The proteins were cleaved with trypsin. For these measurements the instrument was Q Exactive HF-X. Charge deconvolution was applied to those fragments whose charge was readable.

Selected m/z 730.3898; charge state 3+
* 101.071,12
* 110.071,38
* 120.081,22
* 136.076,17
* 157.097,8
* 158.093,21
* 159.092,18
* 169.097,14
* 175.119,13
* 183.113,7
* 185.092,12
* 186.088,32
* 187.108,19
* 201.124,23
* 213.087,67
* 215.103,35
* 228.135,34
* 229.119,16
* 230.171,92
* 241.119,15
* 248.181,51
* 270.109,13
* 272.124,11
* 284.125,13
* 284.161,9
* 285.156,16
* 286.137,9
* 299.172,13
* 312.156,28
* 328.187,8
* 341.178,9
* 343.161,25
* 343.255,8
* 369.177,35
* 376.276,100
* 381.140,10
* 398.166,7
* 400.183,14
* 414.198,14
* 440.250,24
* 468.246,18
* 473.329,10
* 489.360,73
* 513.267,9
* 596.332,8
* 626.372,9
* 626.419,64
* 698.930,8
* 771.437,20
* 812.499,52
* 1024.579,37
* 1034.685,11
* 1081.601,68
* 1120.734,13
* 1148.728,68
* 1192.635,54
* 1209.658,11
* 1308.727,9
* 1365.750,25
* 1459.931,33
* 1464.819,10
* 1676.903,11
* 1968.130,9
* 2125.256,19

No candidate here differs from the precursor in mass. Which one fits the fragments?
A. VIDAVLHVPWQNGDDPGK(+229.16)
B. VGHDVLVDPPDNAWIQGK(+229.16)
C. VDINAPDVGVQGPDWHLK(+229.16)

VDINAPDVGVQGPDWHLK(+229.16), choice C.

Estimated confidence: firm, 99%
Peaks accounted for:
| m/z | ion |
|---|---|
| 376.28 | y(1) |
| 489.36 | y(2) |
| 626.42 | y(3) |
| 812.50 | y(4) |
| 1024.58 | y(6) |
| 1081.60 | y(7) |
| 1209.66 | y(8) |
| 1308.73 | y(9) |
| 1365.75 | y(10) |
| 1464.82 | y(11) |
| 1676.90 | y(13) |
| 215.10 | b(2) |
| 328.19 | b(3) |
| 513.27 | b(5) |
| 1192.64 | y(8)-NH3 |
| 596.33 | y(8)-H2O++ |
| 187.11 | a(2) |
| 157.10 | VG internal |
| 158.09 | NA-CO internal |
| 169.10 | AP internal |
| 185.09 | PD-CO internal |
| 186.09 | NA internal |
| 201.12 | DI-CO internal |
| 213.09 | PD internal |
| 228.14 | IN internal |
| 229.12 | DI internal |
| 270.11 | GPD internal |
| 272.12 | DVG internal |
| 284.13 | APD internal |
| 285.16 | GVQ internal |
| 299.17 | INA internal |
| 312.16 | PDV internal |
| 343.16 | DIN internal |
| 369.18 | PDVG internal |
| 398.17 | NAPD internal |
| 414.20 | DINA internal |
| 468.25 | PDVGV internal |
| 101.07 | Q immonium |
| 110.07 | H immonium |
| 159.09 | W immonium |
| 230.17 | intact tag |